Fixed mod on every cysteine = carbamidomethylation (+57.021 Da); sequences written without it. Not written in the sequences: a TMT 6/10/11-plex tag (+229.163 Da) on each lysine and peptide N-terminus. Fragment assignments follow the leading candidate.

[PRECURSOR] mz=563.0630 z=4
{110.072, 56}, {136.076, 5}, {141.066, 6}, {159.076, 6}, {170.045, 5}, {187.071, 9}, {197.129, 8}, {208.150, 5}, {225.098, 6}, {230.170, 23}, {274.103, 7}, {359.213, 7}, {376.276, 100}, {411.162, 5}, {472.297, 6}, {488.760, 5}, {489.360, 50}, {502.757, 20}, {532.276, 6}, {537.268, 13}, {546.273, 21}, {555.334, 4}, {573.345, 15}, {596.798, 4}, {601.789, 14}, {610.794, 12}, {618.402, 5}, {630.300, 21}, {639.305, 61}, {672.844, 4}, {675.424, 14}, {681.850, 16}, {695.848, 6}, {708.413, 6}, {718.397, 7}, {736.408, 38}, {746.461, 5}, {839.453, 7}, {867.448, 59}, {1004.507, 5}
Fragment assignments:
imm H	110.07
imm Y	136.08
int. EG-CO	159.08
int. EG	187.07
int. HS	225.10
cleaved tag	230.17
int. SEG	274.10
b1+	359.21
y1+	376.28
int. HSEG	411.16
b2+	472.30
y2+	489.36
b6++	502.76
b7-H2O++	537.27
b7++	546.27
b3-H2O+	555.33
b3+	573.35
b8-H2O++	601.79
b8++	610.79
y3+	618.40
b9-H2O++	630.30
b9++	639.31
y4+	675.42
b10++	695.85
a4+	708.41
b4-H2O+	718.40
b4+	736.41
y5+	746.46
a5+	839.45
b5+	867.45
b6+	1004.51
Peptide call: EITYMHSEGILAGELK
Confidence: 0.99
Mods: only the fixed ones
Molecular formula: C95[13C]8H167N21[15N]2O30S
Calculated monoisotopic mass: 2248.2179 Da
Mass error: +2.2 ppm
Backbone bonds with an ion: 15 of 15
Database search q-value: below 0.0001
Observed mass: 2248.223 Da

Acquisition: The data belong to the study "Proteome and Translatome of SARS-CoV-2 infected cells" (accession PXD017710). The sample was taken from Homo sapiens. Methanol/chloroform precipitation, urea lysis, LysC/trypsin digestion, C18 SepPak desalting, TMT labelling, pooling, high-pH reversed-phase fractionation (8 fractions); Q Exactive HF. Experimental condition: run type: fraction series; material: cells; fraction: 4. The protease used was trypsin. The spectra come from Q Exactive HF, and fragmentation was by HCD.